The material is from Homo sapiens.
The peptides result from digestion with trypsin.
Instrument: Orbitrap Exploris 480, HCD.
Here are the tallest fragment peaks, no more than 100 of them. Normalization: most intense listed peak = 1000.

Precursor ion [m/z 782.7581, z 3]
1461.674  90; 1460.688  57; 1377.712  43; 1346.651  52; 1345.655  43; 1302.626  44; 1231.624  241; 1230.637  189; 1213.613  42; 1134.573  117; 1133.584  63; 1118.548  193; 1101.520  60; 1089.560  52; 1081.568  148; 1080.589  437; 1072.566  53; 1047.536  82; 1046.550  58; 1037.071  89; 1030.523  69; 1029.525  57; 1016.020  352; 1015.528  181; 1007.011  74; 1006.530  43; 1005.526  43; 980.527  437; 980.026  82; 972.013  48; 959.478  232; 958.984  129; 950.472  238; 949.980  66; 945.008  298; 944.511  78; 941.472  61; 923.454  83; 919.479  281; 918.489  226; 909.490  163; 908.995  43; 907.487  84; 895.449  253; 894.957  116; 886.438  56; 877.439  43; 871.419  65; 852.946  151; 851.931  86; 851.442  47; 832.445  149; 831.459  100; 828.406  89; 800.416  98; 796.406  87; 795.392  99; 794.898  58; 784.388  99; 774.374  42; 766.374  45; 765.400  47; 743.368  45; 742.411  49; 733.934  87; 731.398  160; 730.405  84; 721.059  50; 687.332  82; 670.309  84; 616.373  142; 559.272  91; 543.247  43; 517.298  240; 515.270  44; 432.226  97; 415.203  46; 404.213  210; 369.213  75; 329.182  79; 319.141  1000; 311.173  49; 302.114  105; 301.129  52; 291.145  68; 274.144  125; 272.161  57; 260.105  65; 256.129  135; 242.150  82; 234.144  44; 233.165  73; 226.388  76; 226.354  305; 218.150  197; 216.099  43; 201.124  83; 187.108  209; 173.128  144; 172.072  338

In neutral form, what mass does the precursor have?
Mass (neutral) 2345.252 Da, computed as (m/z − 1.00728) × 3.

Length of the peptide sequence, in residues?
Residue count: 22.

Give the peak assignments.
y2 +SK at 234.144, y9 at 1005.526, y10 +E at 1134.573, y12 +N[Deamidated]K at 1377.712, y14++ +DV at 796.406, y15++ +L at 852.946, y16++ +L at 909.490, y17++ +A at 945.008, y18++ +A at 980.527, y19++ +I at 1037.071, y20++ +S at 1080.589, b2 +SV at 187.108, b3 +S at 274.144, y4-NH3++ at 201.124, y10-NH3++ at 559.272, y18-NH3++ at 972.013, b3-H2O at 256.129, b4-H2O at 369.213, y9 iso1 at 1006.530

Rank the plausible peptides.
SVSIAALLDVN[Deamidated]KEESNKELASK
Assignment confidence: good

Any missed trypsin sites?
The sequence shows 2: after K12 and K17.

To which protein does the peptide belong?
Protein FAM83B (FAM83B, Q5T0W9), residues 737 to 758.

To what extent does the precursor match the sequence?
Expected m/z 782.7515; deviation +8.5 ppm.